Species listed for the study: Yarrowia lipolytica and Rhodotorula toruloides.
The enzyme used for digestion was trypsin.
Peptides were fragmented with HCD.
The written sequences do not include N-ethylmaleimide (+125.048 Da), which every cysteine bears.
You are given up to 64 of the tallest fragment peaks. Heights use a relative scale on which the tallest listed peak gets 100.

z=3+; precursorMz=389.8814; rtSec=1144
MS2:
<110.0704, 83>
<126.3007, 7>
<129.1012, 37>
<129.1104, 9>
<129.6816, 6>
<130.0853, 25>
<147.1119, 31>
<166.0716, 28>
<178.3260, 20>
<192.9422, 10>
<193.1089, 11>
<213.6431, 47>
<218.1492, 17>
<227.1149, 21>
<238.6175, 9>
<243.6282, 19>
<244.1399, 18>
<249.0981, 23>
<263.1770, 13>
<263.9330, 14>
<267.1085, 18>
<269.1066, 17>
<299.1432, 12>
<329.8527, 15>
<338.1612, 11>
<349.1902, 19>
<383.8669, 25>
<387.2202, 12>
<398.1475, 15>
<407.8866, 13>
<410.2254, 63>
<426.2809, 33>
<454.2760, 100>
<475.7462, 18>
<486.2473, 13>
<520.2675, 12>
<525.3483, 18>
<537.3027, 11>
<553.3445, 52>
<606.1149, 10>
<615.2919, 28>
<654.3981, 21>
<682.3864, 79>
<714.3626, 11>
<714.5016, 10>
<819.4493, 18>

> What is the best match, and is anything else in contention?
SRPLVEHMAK
Confidence in the match: 99%

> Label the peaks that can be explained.
H immonium 110.0704
y1-H2O 129.1012
y1-NH3 130.0853
y1 147.1119
y2 218.1492
b2-NH3 227.1149
y4^2 243.6282
b2 244.1399
int(EH-H2O) 249.0981
int(EH) 267.1085
int(HM) 269.1066
y5-H2O^2 299.1432
y3 349.1902
int(EHM) 398.1475
b7^2 410.2254
a4 426.2809
b4 454.2760
b8^2 475.7462
y4 486.2473
a5 525.3483
b5 553.3445
y5 615.2919
b6 682.3864
y6 714.3626
b7 819.4493

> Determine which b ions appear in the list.
b2, b4, b5, b6, b7 and b8.

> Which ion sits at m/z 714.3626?
That peak, m/z 714.3626, is y6: the last 6 residues (VEHMAK), charge 1+.

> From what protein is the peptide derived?
BY PROTMAP: gi|647401714|emb|CDR48069.1| RHTO0S16e00606g1_1 [Rhodosporidium toruloides] (FGENESH: predicted gene_9.131, A0A0K3CGU6, Rhodotorula toruloides), residues 73 to 82; it is shared, with other genes numbering 2.

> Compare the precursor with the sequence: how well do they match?
With a calculated m/z of 389.8816, the error comes to -0.5 ppm.